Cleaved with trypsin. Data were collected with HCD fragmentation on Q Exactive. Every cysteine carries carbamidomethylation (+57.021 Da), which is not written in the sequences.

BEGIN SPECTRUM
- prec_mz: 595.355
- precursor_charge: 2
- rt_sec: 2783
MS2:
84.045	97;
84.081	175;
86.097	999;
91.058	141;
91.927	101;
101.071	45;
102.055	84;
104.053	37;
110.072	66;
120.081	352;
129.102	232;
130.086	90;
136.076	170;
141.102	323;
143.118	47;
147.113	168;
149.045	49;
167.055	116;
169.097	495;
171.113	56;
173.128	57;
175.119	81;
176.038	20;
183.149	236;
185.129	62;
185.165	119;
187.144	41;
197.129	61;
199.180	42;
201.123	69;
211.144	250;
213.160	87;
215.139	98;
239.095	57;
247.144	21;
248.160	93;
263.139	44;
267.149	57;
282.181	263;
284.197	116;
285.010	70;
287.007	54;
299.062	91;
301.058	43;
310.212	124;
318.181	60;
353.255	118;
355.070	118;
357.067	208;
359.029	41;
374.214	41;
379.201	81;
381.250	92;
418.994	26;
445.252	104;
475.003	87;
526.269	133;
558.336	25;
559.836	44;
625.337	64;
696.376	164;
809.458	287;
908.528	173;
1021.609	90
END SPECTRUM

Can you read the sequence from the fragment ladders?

Converting the precursor at m/z 595.355 (2+) to neutral mass gives 1188.695 Da.

y ions in order from the C-terminus, measured from water plus a proton (19.018):
y1 147.113: +128.095 = K
y2 248.160: +101.047 = T
y3 379.201: +131.041 = M
y4 526.269: +147.068 = F
y5 625.337: +99.068 = V
y6 696.376: +71.039 = A
y7 809.458: +113.082 = L/I
y8 908.528: +99.070 = V
y9 1021.609: +113.081 = L/I
Subtract the last y ion from the whole peptide (MH+): 168.09 = a gap that could be A + P

b series from the N-terminal end, starting value H+ (1.007):
b2 169.097: +168.090 = a gap that could be A + P
b3 282.181: +113.084 = L/I
b4 381.250: +99.069 = V

What the steps support is [168.090]LVLAVFMTK; they leave the rest open. Each L may be isoleucine.

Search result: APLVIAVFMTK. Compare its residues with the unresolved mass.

168.090 = AP (calculated 168.090)
Whole peptide: calculated 1188.694 Da, measured 1188.695.

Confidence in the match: 99%
Peak assignments:
imm(K-NH3) 84.08
imm(L/I) 86.10
imm(M) 104.05
imm(F) 120.08
y1-H2O 129.10
y1-NH3 130.09
a2 141.10
internal AV-CO 143.12
y1 147.11
b2 169.10
internal AV 171.11
internal PL-CO 183.15
internal IA 185.13
internal LV-CO 185.17
internal PL 211.14
internal LV 213.16
internal VF 247.14
y2 248.16
b3 282.18
internal VIA 284.20
internal PLV 310.21
internal AVF 318.18
a4 353.26
y3 379.20
b4 381.25
y4 526.27
y10^2 559.84
y5 625.34
y6 696.38
y7 809.46
y8 908.53
y9 1021.61